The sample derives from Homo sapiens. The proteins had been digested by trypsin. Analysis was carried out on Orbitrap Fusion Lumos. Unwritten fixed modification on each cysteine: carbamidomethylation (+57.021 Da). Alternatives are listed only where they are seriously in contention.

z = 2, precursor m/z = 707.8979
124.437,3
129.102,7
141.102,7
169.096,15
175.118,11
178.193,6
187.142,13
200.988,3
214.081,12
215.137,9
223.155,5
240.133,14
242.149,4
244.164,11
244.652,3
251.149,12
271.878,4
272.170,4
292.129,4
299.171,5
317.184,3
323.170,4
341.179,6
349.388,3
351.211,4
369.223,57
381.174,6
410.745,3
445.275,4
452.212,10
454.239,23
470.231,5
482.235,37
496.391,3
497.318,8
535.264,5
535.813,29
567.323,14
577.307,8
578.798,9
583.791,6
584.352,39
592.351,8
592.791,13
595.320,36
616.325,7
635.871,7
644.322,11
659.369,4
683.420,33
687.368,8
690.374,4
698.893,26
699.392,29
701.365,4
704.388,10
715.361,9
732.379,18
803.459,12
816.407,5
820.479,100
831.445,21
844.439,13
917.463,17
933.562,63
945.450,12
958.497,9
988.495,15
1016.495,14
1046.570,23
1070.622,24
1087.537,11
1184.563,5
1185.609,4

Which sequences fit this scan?
1. GSSLHLHVSKPPR - confident, 99%

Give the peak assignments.
175.118 = y1 | 214.081 = b3-H2O | 223.155 = internal-LH-CO | 251.149 = internal-LH | 272.170 = y2 | 351.211 = y3-H2O | 369.223 = y3 | 410.745 = y7++ | 454.239 = a5 | 482.235 = b5 | 497.318 = y4 | 535.813 = y9++ | 567.323 = y5-NH3 | 577.307 = b6-H2O | 584.352 = y5 | 592.351 = y10++ | 595.320 = b6 | 635.871 = y11++ | 683.420 = y6 | 698.893 = prec-H2O++ | 699.392 = prec-NH3++ | 704.388 = a7 | 732.379 = b7 | 803.459 = y7-NH3 | 820.479 = y7 | 831.445 = b8 | 933.562 = y8 | 1046.570 = b10 | 1070.622 = y9

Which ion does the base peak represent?
What appears at m/z 820.479 is y7, namely the last 7 residues (HVSKPPR), charge 1+.